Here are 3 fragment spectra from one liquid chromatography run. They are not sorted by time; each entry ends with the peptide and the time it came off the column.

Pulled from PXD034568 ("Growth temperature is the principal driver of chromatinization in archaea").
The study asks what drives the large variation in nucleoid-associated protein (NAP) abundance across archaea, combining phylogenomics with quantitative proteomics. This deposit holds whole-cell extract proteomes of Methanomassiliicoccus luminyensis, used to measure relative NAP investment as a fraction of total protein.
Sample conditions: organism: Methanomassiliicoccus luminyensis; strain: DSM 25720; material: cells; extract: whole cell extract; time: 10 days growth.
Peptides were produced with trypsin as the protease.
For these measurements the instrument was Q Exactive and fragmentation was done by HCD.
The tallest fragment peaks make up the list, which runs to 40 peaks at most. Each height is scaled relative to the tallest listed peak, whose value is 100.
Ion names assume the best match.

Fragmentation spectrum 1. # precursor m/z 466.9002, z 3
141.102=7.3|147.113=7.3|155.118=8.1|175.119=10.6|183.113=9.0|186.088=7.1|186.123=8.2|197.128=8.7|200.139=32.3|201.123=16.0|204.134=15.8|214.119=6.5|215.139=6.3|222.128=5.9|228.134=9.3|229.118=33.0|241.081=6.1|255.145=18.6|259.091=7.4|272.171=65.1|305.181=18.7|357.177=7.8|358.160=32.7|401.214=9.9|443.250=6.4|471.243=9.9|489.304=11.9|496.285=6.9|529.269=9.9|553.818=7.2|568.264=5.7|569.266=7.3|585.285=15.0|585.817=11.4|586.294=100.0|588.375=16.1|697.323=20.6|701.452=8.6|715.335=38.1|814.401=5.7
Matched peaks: y(1) +R 175.12; y(2) +P 272.17; y(3) +E 401.21; y(4) +Q 529.27; y(5) +G 586.29; y(6) +E 715.34; y(7) +V 814.40; b(2) +VQ 228.13; b(3) +E 357.18; b(5) +ID 585.29; y(2)-NH3 255.15; y(5)-NH3 569.27; y(6)-H2O 697.32; b(5)-NH3 568.26; a(2) 200.14; GQ internal 186.09; ID-CO internal 201.12; ID internal 229.12; EID internal 358.16
Match: VQEIDVEGQEPR
Match probability: 99%
tR = 65.5 min

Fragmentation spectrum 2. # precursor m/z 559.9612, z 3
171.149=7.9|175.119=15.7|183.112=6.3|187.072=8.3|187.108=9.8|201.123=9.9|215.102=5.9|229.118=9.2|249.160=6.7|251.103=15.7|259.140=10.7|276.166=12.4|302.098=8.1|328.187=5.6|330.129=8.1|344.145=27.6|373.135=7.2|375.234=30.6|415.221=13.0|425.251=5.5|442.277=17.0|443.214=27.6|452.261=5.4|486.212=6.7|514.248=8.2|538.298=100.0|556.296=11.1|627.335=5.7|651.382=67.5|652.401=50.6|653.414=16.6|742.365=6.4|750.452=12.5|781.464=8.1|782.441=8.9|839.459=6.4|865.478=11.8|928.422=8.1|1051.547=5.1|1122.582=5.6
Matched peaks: y(1) +R 175.12; y(2) +T 276.17; y(3) +V 375.23; y(4) +Y 538.30; y(5) +L 651.38; y(6) +V 750.45; y(7) +D 865.48; y(9) +DA 1051.55; b(6) 627.34; b(7) +D 742.37; b(9) +AD 928.42; y(2)-NH3 259.14; VT-H2O internal 183.11; DA internal 187.07; DV-CO internal 187.11; VT internal 201.12; DV internal 215.10; DAD internal 302.10; DVI internal 328.19; EDV internal 344.15
Match: LEDVIGDADVLYVTR
Match probability: 99%
tR = 127.7 min

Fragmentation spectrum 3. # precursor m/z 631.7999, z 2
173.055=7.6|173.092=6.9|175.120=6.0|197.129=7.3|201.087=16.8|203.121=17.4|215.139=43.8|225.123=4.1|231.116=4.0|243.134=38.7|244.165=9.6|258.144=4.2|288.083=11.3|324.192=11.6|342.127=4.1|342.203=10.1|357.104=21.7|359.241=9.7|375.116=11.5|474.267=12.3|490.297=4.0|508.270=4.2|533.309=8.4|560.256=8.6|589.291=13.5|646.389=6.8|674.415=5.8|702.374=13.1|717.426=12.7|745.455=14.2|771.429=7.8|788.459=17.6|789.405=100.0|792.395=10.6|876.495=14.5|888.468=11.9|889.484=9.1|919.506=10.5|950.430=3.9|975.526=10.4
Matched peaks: y(1) +R 175.12; y(3) +AI 359.24; y(4) +D 474.27; y(5) +D 589.29; y(6) +I 702.37; y(7) +S 789.41; y(8) +V 888.47; y(9) +S 975.53; b(2) +DG 173.06; b(3) +D 288.08; b(4) +S 375.12; b(4)-H2O 357.10
Match: DGDSVSIDDAIR
Match probability: 90%
tR = 92.5 min